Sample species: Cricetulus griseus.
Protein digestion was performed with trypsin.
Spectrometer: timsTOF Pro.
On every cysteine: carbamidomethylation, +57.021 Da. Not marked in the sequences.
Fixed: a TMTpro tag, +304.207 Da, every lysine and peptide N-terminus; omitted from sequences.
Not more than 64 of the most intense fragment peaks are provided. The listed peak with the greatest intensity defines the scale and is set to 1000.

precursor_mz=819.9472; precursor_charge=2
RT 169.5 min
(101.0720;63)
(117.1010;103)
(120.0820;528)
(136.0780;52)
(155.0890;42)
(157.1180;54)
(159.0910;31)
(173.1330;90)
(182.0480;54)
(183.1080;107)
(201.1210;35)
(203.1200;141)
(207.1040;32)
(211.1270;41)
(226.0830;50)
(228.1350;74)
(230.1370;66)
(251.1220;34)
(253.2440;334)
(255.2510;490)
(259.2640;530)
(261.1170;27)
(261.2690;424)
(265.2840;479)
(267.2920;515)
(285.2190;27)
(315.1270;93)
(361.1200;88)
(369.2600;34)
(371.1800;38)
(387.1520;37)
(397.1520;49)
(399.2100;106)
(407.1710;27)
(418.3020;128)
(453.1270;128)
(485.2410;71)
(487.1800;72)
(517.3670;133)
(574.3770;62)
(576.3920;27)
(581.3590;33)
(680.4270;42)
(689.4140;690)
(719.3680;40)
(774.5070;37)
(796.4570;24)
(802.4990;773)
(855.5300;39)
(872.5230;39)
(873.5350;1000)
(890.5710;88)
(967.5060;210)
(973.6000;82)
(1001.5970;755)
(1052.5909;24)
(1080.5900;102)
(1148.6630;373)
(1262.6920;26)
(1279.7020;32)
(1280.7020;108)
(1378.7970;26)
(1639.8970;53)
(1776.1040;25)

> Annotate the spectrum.
y2 261.1170, b1 418.3020, b2 517.3670, b4 689.4140, b5 802.4990, b6 873.5350, b7 1001.5970, b8 1148.6630, b9 1279.7020, b6-18 855.5300, a5 774.5070, a7 973.6000, internal-VQ 228.1350, imm Q 101.0720, imm F 120.0820

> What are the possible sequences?
IVGDLAQFMVQN (almost certain, 99%)

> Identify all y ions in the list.
y2.

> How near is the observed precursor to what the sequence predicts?
The computed m/z is 819.9459; the error is therefore +1.6 ppm.

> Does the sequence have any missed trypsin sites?
Zero.